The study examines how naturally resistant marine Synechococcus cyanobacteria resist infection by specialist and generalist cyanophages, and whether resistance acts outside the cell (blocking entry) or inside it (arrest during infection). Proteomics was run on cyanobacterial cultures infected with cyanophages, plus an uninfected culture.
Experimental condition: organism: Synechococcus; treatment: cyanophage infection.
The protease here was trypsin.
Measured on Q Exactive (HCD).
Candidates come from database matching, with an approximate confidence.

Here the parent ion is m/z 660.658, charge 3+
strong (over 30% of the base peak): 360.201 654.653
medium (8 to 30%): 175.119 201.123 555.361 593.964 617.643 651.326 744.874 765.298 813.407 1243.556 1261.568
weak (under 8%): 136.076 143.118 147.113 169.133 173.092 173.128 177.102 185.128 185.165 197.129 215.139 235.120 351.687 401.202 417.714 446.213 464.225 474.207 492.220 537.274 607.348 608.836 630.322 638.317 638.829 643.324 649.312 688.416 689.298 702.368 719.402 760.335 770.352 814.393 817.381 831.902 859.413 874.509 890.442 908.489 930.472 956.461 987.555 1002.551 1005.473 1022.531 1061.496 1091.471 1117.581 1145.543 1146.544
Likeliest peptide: EAGPHPDILSEDPAGYRR
Reliability: 99%
Close rivals: none
Modified residues: none; Molecular formula: C85H130N26O29; Monoisotopic mass: 1978.9497 Da; Bonds covered: 10 of 17; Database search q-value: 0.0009; Neutral mass: 1978.952 Da; Stretches of unproven order: G3-P4, P6-D7, S10-E11, P13-R17
Peak annotations: 360.201 y6++, 654.653 parent-H2O+++, 744.874 y13++, 175.119 y1, 1261.568 b12, 593.964 y16+++, 1243.556 b12-H2O, 617.643 y17+++, 813.407 y14++, 201.123 int LS, 638.829 y11++, 492.220 b5, 173.128 int LS-CO, 474.207 b5-H2O, 351.687 y6-NH3++, 930.472 b9, 173.092 a2, 630.322 y11-NH3++, 136.076 imm(Y), 817.381 b8, 417.714 y7++, 1146.544 b11, 235.120 int PH, 890.442 y16++, 702.368 y6-NH3, 464.225 a5